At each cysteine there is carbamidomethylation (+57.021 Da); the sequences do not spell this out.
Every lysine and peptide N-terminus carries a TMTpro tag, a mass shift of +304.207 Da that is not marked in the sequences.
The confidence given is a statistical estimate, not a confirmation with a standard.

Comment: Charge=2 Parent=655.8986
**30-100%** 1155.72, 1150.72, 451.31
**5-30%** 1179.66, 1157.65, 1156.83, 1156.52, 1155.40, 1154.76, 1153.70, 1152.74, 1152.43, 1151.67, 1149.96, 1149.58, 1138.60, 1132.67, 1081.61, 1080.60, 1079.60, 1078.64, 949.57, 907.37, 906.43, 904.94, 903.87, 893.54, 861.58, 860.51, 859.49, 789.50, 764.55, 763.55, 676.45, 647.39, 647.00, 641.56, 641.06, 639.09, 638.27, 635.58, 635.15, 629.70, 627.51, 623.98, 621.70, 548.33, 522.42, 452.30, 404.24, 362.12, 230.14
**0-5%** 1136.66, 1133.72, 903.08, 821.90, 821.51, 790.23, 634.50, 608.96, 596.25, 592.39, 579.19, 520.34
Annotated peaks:
451.31	y1
522.42	y2
635.58	y3
763.55	y4
949.57	y6
548.33	b3
676.45	b4
789.50	b5
860.51	b6
520.34	a3
647.00	precursor-H2O++
452.30	y1 isotope
764.55	y4 isotope
861.58	b6 isotope
Leading candidate: GGEQLAK - 95%
PTMs: only the fixed ones | Molecular formula: C45[13C]14H101N11[15N]4O17 | Error: -1.9 ppm | Bonds covered: 5 of 6 | Organism: Homo sapiens

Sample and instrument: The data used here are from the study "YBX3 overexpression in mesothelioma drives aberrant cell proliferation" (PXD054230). Sample origin: Homo sapiens. The study examines changes in RNA-binding proteins in malignant pleural mesothelioma using orthogonal organic phase separation (OOPS). Interfaces (RNA-bound proteins) and inputs (total proteome) of three patient-derived mesothelioma cell lines and healthy primary control cells grown under standard conditions were TMT-multiplexed and analysed, with each deposited result covering all cell lines. Protease: trypsin. MS2 spectra: CID, acquired on Orbitrap Fusion Lumos. Fragments were measured at unit resolution, so match them within 0.5 m/z.